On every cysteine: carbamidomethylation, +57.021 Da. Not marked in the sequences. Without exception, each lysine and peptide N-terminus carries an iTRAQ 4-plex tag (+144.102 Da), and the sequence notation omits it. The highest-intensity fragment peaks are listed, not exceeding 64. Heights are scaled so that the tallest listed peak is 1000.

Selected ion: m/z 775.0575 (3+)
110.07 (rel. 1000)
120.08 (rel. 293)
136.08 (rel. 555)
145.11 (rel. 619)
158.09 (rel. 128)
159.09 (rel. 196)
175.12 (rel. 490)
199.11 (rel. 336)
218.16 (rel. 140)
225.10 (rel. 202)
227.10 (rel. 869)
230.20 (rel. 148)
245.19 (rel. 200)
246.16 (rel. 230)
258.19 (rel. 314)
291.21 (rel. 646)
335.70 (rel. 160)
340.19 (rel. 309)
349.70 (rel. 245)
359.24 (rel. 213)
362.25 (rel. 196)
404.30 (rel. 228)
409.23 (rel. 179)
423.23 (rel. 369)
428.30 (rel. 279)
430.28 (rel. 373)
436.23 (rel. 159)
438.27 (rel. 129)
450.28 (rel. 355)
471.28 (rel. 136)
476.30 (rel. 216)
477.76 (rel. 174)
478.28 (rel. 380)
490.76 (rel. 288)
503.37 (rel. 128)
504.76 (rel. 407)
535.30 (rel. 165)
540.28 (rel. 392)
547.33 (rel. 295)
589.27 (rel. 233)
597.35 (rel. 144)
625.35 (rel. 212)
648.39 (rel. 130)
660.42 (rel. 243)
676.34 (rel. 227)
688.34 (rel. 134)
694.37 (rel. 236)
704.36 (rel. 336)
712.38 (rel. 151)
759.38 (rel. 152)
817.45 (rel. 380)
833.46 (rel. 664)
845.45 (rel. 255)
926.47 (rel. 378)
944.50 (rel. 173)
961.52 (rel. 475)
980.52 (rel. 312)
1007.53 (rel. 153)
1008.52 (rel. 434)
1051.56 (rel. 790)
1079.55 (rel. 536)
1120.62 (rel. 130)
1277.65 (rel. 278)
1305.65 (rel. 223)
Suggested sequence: LGYFSVDPDSHQGQIVFNR
Certainty: firm
Mods: only the fixed ones | Molecular formula: C102[13C]3H155N28[15N]O31 | Theoretical neutral mass: 2322.1515 Da | Explained intensity: 37% | Backbone bonds with an ion: 11 of 18 | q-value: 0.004 | Protein: Glutamine--tRNA ligase (Qars1, Q8BML9) | Location: 746-764 | Protein's organism: Mus musculus | Measured neutral mass: 2322.151 Da | Order taken from the database: G2-Y3, V6-D7, P8-H11, G13-Q14, F17-N18
Ion assignments: 110.07: immonium H | 120.08: immonium F | 136.08: immonium Y | 145.11: cleaved tag | 158.09: y1-17 | 175.12: y1 | 230.20: a1 | 258.19: b1 | 436.23: y3 | 450.28: a3 | 478.28: b3 | 535.30: y4 | 597.35: a4 | 625.35: b4 | 648.39: y5 | 694.37: b5-18 | 712.38: b5 | 833.46: y7 | 926.47: b7 | 944.50: y8-17 | 961.52: y8

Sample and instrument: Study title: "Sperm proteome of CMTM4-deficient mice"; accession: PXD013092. organism=Mus musculus. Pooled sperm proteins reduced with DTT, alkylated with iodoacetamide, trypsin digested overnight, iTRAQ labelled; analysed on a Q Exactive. Sample details: material: sperm; itraq mix: Cmtm4 knockout and wild type. Cleaved with trypsin. The experiment used Q Exactive as its mass spectrometer.